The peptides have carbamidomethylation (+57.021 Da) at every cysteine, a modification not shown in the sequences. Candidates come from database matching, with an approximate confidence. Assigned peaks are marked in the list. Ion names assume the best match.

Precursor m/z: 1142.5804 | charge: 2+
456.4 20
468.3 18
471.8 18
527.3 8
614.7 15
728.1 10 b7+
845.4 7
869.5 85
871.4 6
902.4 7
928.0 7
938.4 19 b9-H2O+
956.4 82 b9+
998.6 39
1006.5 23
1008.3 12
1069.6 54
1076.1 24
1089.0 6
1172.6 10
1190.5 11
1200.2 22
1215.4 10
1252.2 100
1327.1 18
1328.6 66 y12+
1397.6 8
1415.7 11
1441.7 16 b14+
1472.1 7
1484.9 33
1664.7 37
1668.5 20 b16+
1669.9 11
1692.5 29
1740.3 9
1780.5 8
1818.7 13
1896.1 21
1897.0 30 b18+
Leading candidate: (+26)-EAALTSEEVGADLEQVEVLQK (doubtful, 30%)

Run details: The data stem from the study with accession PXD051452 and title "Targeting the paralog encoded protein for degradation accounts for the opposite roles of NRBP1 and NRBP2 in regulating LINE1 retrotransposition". The biological source of the sample is Homo sapiens. CHAPS lysis, anti-NRBP1/2 or IgG immunoprecipitation on Protein G Dynabeads, 4–12% Bis-Tris gel, in-gel trypsin digestion; nanoLC C18 on LTQ Orbitrap XL (TOP5) or Orbitrap Elite (TOP25), data-dependent acquisition. Experimental condition: strain: MCF-7; material: cells; extract: immunoprecipitate, in-gel trypsin digest. The peptides result from digestion with trypsin. The fragment scans are low resolution (about ±0.5 m/z).